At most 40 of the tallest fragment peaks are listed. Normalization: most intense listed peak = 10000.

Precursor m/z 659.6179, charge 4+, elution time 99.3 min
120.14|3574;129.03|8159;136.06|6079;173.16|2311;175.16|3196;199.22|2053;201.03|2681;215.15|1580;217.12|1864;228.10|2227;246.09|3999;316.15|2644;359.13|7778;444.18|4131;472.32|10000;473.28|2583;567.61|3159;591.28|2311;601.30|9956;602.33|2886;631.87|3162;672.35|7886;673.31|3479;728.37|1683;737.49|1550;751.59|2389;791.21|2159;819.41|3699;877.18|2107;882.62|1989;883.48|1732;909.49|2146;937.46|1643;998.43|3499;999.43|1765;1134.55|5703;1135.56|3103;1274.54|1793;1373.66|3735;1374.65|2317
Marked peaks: 175.16 y1 +R, 246.09 y2 +A, 359.13 y3 +L, 472.32 y4 +L, 601.30 y5 +E, 672.35 y6 +A, 819.41 y7 +F, 1134.55 y10 +PFA, 631.87 y11++ +K, 877.18 y15++, 228.10 b2 +VK, 1274.54 b12, 1373.66 b13 +V, 751.59 b14++ +K, 909.49 b17++ +PFA, 998.43 b10 or y18++, 120.14 imm. F, 136.06 imm. Y, 473.28 y4 isotope, 602.33 y5 isotope, 673.31 y6 isotope, 1135.56 y10 isotope, 1374.65 b13 isotope
Best hit: VKGLELGADDYLVKPFAFAELLAR - 99%
Chemical formula: C124H195N29O34
Error: +0.1 ppm
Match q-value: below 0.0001
Precursor neutral mass: 2634.442 Da
Order not fixed by the main ion series: V1-K2, G3-D9, D10-L12, P15-A17

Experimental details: The peptides come from proteins digested with trypsin. The peptide ions were fragmented by HCD; the mass spectrometer was Orbitrap Fusion. Fragment masses are of low resolution, good to about 0.5 m/z.